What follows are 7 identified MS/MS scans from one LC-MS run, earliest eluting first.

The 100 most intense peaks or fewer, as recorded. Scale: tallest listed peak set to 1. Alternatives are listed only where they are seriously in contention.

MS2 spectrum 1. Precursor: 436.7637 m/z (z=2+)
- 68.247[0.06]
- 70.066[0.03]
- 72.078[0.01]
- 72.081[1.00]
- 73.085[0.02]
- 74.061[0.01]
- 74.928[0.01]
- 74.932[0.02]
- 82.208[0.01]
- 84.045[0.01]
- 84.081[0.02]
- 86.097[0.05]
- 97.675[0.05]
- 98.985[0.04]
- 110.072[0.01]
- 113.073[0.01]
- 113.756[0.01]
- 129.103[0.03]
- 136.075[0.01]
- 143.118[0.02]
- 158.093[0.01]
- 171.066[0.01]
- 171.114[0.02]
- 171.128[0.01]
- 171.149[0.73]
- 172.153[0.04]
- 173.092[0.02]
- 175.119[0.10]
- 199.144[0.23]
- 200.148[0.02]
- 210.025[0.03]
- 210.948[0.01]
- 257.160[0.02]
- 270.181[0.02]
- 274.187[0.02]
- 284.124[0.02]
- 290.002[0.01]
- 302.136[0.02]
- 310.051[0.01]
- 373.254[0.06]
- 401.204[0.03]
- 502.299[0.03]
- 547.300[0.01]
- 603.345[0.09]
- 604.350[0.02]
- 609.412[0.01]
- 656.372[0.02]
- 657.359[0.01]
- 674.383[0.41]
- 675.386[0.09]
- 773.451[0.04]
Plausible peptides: {"VVATEVVR": 0.99}
Bonds covered: 7 of 7
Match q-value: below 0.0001
Protein match: G domain-containing protein (LtaPh_2504800, A0A640KJA2)
Location: 194-201
Marked peaks:
175.119 y1 +R
274.187 y2 +V
373.254 y3 +V
502.299 y4 +E
603.345 y5 +T
674.383 y6 +A
773.451 y7 +V
199.144 b2 +VV
270.181 b3 +A
158.093 y1-NH3
257.160 y2-NH3
656.372 y6-H2O
657.359 y6-NH3
171.149 a2
143.118 internal VA-CO
171.114 internal VA
173.092 internal AT
284.124 internal ATE-H2O
302.136 internal ATE
401.204 internal VATE
72.081 immonium V
74.061 immonium T
84.045 immonium E-H2O
73.085 immonium V isotope
172.153 a2 isotope
200.148 b2 isotope
604.350 y5 isotope
675.386 y6 isotope

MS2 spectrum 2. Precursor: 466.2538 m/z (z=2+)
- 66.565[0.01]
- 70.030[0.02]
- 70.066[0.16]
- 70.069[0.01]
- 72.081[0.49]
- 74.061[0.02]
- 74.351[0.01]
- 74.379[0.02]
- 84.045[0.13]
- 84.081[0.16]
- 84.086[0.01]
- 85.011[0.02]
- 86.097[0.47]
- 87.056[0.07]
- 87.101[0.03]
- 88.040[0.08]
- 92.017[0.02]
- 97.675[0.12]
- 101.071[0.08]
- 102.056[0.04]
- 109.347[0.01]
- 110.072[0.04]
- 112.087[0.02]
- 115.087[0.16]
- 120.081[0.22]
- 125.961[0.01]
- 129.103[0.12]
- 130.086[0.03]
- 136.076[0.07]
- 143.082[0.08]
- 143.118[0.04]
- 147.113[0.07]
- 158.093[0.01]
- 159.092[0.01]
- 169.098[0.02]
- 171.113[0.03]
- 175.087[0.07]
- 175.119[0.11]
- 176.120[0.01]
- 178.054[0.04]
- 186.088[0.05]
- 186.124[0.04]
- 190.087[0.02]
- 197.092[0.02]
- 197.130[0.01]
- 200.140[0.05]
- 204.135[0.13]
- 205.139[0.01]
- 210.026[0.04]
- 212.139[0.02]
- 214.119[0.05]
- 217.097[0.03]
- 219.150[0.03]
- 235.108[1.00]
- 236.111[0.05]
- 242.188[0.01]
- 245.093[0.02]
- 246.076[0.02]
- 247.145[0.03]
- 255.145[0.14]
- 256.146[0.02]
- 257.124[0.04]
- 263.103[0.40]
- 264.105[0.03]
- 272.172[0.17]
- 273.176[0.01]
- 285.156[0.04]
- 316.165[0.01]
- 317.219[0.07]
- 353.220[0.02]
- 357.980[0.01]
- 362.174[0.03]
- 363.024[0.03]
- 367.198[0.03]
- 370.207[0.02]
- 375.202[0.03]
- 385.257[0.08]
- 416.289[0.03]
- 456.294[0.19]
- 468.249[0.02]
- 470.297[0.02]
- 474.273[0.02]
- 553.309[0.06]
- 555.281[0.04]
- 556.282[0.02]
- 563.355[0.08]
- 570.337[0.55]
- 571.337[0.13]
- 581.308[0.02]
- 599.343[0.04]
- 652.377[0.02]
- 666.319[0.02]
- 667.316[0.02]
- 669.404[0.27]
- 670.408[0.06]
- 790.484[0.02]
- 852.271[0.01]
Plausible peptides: {"DFVNALPR": 0.99}
Bonds covered: 6 of 7
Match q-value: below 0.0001
Protein match: GTP-binding protein-like protein (LtaPh_2602600, A0A640KJ98)
Location: 71-78
Marked peaks:
175.119 y1 +R
272.172 y2 +P
385.257 y3 +L
456.294 y4 +A
570.337 y5 +N
669.404 y6 +V
263.103 b2 +DF
362.174 b3 +V
158.093 y1-NH3
255.145 y2-NH3
553.309 y5-NH3
652.377 y6-NH3
245.093 b2-H2O
88.040 a1
235.108 a2
186.088 internal NA
186.124 internal VN-CO
214.119 internal VN
219.150 internal FV-CO
247.145 internal FV
285.156 internal VNA
70.066 immonium P
72.081 immonium V
86.097 immonium L/I
87.056 immonium N
112.087 immonium R-NH3
120.081 immonium F
87.101 immonium L/I isotope
236.111 a2 isotope
256.146 y2-NH3 isotope
264.105 b2 isotope
273.176 y2 isotope
571.337 y5 isotope
670.408 y6 isotope
Probably mixed in: AANIFVIGK (2+, m/z 466.78): b2 143.082, y1 147.113, y2 204.135, b3 257.124, y3 317.219, b4 370.207, y4 416.289, y5 563.355, y7 790.484

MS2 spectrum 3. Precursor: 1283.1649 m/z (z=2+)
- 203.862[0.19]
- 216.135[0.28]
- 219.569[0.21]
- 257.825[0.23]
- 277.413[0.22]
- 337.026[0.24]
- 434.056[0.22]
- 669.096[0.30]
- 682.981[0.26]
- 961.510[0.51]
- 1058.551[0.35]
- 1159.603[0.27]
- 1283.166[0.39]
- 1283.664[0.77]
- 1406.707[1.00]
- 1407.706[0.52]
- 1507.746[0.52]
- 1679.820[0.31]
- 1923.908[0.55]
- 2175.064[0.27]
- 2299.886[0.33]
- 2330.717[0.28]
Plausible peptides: {"SKTLLVEDTATPFSNPEKTFSPR": 0.90}
Bonds covered: 5 of 22
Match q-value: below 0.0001
Protein match: TRUD domain-containing protein (LtaPh_1112700, A0A640KAZ6)
Location: 112-134
Marked peaks:
961.510 y8
1406.707 y12
1507.746 y13 +T
1923.908 y17
216.135 b2 +SK
1283.166 precursor++
1283.664 precursor++ isotope
1407.706 y12 isotope

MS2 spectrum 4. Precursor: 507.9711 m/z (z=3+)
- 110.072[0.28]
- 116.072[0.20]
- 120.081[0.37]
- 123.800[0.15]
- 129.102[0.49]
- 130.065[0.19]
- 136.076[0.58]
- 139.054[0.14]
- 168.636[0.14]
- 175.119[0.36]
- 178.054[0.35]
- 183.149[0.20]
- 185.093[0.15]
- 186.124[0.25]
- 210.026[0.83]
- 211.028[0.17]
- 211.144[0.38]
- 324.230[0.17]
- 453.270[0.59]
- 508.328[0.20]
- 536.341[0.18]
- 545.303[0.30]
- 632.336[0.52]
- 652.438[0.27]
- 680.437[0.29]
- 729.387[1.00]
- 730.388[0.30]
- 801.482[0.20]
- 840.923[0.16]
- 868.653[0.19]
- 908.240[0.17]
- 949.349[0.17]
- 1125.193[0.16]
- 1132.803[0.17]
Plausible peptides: {"KVPLIEIPSIQER": 0.90}
Bonds covered: 5 of 12
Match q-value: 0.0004
Protein match: Uncharacterized protein (LtaPh_2800400, A0A640KR24)
Location: 147-159
Marked peaks:
175.119 y1 +R
545.303 y4 +IQE
632.336 y5 +S
729.387 y6 +P
680.437 b6
211.144 b2-NH3
652.438 a6
324.230 internal PLI
453.270 internal PLIE
730.388 y6 isotope

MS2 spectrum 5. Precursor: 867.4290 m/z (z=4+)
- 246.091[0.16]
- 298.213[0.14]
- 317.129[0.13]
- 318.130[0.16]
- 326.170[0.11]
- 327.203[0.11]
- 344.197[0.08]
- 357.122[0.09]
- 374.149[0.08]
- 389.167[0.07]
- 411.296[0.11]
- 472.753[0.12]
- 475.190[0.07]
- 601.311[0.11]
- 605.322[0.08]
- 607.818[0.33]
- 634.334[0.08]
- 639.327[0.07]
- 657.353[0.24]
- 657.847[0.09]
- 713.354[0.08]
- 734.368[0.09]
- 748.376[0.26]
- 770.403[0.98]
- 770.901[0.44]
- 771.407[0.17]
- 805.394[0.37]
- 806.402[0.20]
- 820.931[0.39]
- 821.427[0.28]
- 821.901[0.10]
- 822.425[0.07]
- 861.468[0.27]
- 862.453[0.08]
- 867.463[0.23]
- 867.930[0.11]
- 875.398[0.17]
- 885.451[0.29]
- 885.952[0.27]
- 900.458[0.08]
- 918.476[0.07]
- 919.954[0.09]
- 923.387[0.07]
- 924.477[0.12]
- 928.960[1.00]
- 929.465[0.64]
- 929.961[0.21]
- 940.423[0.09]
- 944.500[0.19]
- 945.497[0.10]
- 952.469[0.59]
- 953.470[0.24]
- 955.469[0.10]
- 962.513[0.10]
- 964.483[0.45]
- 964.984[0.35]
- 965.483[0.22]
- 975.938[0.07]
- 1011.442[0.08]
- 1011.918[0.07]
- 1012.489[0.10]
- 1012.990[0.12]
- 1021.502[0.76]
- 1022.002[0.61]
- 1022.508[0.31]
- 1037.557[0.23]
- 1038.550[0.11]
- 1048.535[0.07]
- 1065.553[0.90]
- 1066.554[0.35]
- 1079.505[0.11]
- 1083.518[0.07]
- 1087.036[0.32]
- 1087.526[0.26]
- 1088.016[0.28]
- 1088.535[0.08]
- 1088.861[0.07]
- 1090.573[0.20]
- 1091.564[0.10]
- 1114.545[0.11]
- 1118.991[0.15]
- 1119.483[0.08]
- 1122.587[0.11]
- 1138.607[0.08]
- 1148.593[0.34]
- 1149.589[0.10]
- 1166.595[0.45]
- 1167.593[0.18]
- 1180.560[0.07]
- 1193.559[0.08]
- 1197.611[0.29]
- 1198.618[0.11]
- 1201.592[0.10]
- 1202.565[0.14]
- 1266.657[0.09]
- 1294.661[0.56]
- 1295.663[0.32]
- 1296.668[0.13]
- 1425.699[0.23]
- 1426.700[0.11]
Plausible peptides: {"GFPFREAFLTQMNASETPEVPPTRETIMNR": 0.99}
Bonds covered: 16 of 29
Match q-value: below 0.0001
Protein match: Uncharacterized protein (LtaPh_3300100, A0A640KW45)
Location: 135-164
Marked peaks:
634.334 y5
607.818 y10++
657.353 y11++ +V
770.403 y13++ +PE
820.931 y14++ +T
885.451 y15++ +E
928.960 y16++ +S
964.483 y17++ +A
1021.502 y18++ +N
1087.036 y19++ +M
1201.592 y21++ +TQ
605.322 b5
734.368 b6 +E
805.394 b7 +A
952.469 b8 +F
1065.553 b9 +L
1166.595 b10 +T
1294.661 b11 +Q
1425.699 b12 +M
713.354 b12++
1197.611 y10-NH3
919.954 y16-H2O++
955.469 y17-H2O++
1012.489 y18-H2O++
1048.535 b9-NH3
1148.593 b10-H2O
639.327 b11-NH3++
924.477 a8
1037.557 a9
1138.607 a10
1266.657 a11
246.091 internal MN
317.129 internal MNA
318.130 internal SET
326.170 internal PEV
374.149 internal QMN
389.167 internal ASET
601.311 internal PFREA
748.376 internal PFREAF
770.901 y13++ isotope
771.407 y13++ 2nd isotope
806.402 b7 isotope
821.427 y14++ isotope
885.952 y15++ isotope
929.465 y16++ isotope
929.961 y16++ 2nd isotope
953.470 b8 isotope
964.984 y17++ isotope
965.483 y17++ 2nd isotope
1012.990 y18-H2O++ isotope
1022.002 y18++ isotope
1022.508 y18++ 2nd isotope
1066.554 b9 isotope
1149.589 b10-H2O isotope
1167.593 b10 isotope
1198.618 y10-NH3 isotope
1295.663 b11 isotope
1296.668 b11 2nd isotope
1426.700 b12 isotope

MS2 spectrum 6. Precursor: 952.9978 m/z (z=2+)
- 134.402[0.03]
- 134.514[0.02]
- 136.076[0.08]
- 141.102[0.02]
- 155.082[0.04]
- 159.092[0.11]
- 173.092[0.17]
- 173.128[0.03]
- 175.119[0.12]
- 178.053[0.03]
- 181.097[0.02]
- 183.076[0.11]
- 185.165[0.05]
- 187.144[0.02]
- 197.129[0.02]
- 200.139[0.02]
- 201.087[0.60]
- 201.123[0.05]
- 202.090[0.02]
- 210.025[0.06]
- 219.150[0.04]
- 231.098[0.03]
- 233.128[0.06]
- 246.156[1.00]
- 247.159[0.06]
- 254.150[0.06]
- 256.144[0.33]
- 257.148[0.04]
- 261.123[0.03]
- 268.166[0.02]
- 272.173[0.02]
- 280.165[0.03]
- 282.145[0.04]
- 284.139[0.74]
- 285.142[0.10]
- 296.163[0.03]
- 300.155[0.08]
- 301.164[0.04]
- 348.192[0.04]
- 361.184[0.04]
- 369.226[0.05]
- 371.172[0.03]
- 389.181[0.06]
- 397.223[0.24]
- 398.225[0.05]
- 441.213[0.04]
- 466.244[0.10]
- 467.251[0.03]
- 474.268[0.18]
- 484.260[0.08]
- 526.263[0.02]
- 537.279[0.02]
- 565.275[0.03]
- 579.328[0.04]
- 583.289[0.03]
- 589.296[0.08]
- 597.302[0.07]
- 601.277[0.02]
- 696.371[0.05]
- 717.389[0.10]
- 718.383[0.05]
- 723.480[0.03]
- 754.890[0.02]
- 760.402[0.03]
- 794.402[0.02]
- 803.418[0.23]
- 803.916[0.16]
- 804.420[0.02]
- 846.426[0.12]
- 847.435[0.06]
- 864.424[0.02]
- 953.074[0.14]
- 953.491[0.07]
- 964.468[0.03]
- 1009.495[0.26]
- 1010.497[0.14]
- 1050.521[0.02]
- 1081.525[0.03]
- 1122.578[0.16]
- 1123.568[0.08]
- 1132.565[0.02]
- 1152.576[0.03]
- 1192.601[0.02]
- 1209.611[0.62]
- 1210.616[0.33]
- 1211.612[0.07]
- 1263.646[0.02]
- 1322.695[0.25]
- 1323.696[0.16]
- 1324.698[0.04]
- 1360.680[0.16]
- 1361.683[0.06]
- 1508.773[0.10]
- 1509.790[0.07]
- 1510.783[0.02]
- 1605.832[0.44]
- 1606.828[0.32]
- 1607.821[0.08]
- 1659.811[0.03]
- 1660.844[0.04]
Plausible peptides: {"EAVPWISLYEKDLDAR": 0.90}
Bonds covered: 14 of 15
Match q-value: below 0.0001
Protein match: Uncharacterized protein (LtaPh_3032500, A0A640KPI4)
Location: 499-514
Marked peaks:
175.119 y1 +R
246.156 y2 +A
361.184 y3 +D
474.268 y4 +L
589.296 y5 +D
717.389 y6 +K
846.426 y7 +E
1009.495 y8 +Y
1122.578 y9 +L
1209.611 y10 +S
1322.695 y11 +I
1508.773 y12 +W
754.890 y12++
1605.832 y13 +P
803.418 y13++
201.087 b2 +EA
300.155 b3 +V
583.289 b5 +PW
696.371 b6 +I
183.076 b2-H2O
282.145 b3-H2O
565.275 b5-H2O
173.092 a2
173.128 internal IS-CO
197.129 internal VP
201.123 internal IS
256.144 internal PW-CO
268.166 internal AVP
284.139 internal PW
397.223 internal PWI
760.402 internal PWISLY
136.076 immonium Y
159.092 immonium W
202.090 b2 isotope
247.159 y2 isotope
257.148 internal PW-CO isotope
285.142 internal PW isotope
398.225 internal PWI isotope
803.916 y13++ isotope
804.420 y13++ 2nd isotope
847.435 y7 isotope
1010.497 y8 isotope
1210.616 y10 isotope
1211.612 y10 2nd isotope
1323.696 y11 isotope
1324.698 y11 2nd isotope
1606.828 y13 isotope
1607.821 y13 2nd isotope

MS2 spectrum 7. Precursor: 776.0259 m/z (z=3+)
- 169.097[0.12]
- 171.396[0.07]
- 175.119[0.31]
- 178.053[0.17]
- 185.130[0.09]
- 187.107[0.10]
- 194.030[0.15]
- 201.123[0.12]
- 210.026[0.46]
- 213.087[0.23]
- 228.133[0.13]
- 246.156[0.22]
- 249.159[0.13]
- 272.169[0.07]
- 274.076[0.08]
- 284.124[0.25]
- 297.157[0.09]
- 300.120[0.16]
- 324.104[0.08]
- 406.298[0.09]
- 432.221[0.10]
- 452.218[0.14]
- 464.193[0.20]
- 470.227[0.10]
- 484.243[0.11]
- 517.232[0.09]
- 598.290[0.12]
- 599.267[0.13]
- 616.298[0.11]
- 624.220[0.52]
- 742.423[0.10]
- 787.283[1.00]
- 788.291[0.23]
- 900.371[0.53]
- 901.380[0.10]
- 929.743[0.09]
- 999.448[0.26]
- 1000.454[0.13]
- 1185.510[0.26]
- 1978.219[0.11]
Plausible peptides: {"DSVQSVLSPDLGEVLYC(+57.02)C(+57.02)ER": 0.90}
Bonds covered: 9 of 19
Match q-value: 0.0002
Protein match: RESC1/2 CYTH-like domain-containing protein (LtaPh_3329700, A0A640KR83)
Location: 426-445
Marked peaks:
175.119 y1 +R
464.193 y3 +C(+57.02)E
624.220 y4 +C(+57.02)
787.283 y5 +Y
900.371 y6 +L
999.448 y7 +V
1185.510 y9 +GE
517.232 b5
616.298 b6 +V
284.124 b3-H2O
598.290 b6-H2O
599.267 b6-NH3
169.097 internal SV-H2O
187.107 internal SV
201.123 internal LS
213.087 internal PD
228.133 internal VQ
300.120 internal SPD
324.104 internal YC(+57.02)
788.291 y5 isotope
901.380 y6 isotope
1000.454 y7 isotope

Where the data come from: The study's record names Leishmania tarentolae and Trypanosoma cruzi cruzi. Proteolysis was carried out with trypsin. Run on Q Exactive, fragmented with HCD.